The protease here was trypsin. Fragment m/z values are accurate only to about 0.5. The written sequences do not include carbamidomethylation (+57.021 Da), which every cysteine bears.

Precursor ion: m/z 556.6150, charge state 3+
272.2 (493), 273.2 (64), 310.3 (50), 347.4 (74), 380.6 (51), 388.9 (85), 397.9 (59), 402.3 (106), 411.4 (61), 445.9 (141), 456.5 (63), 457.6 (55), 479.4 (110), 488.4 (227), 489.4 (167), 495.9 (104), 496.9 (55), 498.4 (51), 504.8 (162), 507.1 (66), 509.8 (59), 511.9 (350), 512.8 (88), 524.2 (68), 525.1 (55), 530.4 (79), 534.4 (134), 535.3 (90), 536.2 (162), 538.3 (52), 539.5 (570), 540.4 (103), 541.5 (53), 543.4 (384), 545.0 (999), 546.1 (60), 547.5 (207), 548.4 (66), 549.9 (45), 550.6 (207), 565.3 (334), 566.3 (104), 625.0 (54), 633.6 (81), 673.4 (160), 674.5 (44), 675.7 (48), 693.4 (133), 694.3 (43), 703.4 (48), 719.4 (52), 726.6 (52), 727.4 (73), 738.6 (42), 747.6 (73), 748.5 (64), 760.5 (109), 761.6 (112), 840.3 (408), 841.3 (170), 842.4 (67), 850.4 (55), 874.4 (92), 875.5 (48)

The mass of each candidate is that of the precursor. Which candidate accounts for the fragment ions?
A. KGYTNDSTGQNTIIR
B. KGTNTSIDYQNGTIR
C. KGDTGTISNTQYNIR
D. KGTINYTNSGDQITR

C fits best. Matches (b and y ions) = 1 for A, 4 for B, 13 for C and 4 for D.

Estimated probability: 99%
Assignments: 565.3 y4 | 693.4 y5 | 498.4 y8(2+) | 673.4 b7 | 760.5 b8 | 874.4 b9 | 488.4 b10(2+) | 747.6 b14(2+) | 445.9 y7-H2O(2+) | 761.6 y14-H2O(2+) | 479.4 b10-H2O(2+) | 543.4 b11-H2O(2+) | 402.3 y3 or b4 | 550.6 p-H2O(3+) | 566.3 y4 13C | 674.5 b7 13C | 694.3 y5 13C | 875.5 b9 13C